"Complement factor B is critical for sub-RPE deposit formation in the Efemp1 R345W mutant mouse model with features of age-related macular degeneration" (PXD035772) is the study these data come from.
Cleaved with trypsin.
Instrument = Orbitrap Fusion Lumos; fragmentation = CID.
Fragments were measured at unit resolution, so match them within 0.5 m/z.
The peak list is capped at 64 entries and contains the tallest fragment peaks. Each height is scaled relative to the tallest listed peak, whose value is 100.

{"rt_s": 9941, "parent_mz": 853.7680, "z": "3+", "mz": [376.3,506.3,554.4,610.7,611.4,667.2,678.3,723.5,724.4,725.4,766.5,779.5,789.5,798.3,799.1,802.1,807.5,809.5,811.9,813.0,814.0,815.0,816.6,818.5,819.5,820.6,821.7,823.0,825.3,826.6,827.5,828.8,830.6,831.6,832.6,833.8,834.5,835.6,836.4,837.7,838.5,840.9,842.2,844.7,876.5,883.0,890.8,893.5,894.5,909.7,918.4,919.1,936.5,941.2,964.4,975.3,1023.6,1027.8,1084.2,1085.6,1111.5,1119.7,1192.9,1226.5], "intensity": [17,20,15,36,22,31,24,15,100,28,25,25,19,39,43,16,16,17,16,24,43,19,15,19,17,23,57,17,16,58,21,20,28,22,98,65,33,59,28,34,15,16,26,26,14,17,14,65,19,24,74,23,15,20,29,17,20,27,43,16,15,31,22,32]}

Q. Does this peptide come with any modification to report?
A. Yes. What should be reported: a TMT 6/10/11-plex tag on the N-terminus, oxidation on M1 and oxidation on M12.

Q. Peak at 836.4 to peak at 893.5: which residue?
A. gap=57.1; residue=glycine (G); residue mass=57.0

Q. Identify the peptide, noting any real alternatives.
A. [TMT6plex]-M[Oxidation]HPLPGTQLLDM[Oxidation]AGGTGDIAFR, probability 99%

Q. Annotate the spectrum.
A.
y4: 506.3
b8(2+): 554.4
y6: 678.3
b4: 724.4
b4 13C: 725.4
y7: 779.5
b12-H2O(2+): 789.5
b12(2+): 798.3
y8: 836.4
y9: 893.5
y9 13C: 894.5
y18(2+): 918.4
y10: 964.4
y19(2+): 975.3
y20(2+): 1023.6
b18(2+): 1027.8
b19(2+): 1084.2
y11: 1111.5
b20(2+): 1119.7
y12: 1226.5

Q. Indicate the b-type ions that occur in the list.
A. b4, b8, b12, b18, b19 and b20.

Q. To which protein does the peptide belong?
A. 2-methoxy-6-polyprenyl-1,4-benzoquinol methylase, mitochondrial (Coq5, Q9CXI0), residues 102 to 123.

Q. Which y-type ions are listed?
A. y4, y6, y7, y8, y9, y10, y11, y12, y18, y19 and y20.